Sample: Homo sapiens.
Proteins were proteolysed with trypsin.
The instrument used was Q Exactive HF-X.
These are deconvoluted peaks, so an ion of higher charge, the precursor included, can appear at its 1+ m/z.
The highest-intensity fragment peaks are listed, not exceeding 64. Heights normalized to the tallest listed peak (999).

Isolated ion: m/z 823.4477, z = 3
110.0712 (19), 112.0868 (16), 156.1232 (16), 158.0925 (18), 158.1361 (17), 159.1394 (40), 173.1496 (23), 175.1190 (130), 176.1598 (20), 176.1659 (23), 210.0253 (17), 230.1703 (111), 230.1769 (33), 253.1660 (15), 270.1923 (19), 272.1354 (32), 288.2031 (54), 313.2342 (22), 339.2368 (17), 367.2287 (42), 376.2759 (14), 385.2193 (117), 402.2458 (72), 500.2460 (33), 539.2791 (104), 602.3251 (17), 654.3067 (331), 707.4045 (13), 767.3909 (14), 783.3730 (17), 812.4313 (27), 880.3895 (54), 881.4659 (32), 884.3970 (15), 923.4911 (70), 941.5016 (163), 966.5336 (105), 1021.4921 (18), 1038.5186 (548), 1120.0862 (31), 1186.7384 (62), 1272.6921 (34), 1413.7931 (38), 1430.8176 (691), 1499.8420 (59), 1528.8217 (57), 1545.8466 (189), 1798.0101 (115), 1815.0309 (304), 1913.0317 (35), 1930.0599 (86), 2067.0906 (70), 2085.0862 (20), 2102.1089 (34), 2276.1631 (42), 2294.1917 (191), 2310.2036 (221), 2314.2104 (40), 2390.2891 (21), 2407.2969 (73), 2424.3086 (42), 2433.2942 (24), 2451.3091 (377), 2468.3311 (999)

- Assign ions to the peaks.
    110.0712 H immonium
  112.0868 R-NH3 immonium
  158.0925 y1-NH3
  175.1190 y1
  230.1703 intact tag
  270.1923 internal-LR
  272.1354 y2-NH3
  339.2368 a1
  367.2287 b1
  385.2193 y3-NH3
  402.2458 y3
  500.2460 internal-DDLR
  539.2791 b3
  602.3251 y5
  654.3067 b4
  707.4045 y10-NH3^2+
  767.3909 b5
  923.4911 b6
  1021.4921 b7-NH3
  1038.5186 b7
  1413.7931 y10-NH3
  1430.8176 y10
  1528.8217 y11-NH3
  1545.8466 y11
  1798.0101 y13-NH3
  1815.0309 y13
  1913.0317 y14-NH3
  1930.0599 y14
  2067.0906 b14
  2085.0862 y16-NH3
  2102.1089 y16
  2468.3311 precursor

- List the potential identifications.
  * (tmt)-HGDDLRN(deam)TK(tmt)QEIAEINR (confidence 98%)

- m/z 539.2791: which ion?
  The ion at m/z 539.2791 is b3, corresponding to the first 3 residues (HGD), charge 1+.

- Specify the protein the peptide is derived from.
  Keratin, type II cytoskeletal 6A (KRT6A, P02538), residues 370 to 386; it is shared, with other genes numbering 2.

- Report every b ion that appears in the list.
  b1, b3, b4, b5, b6, b7 and b14.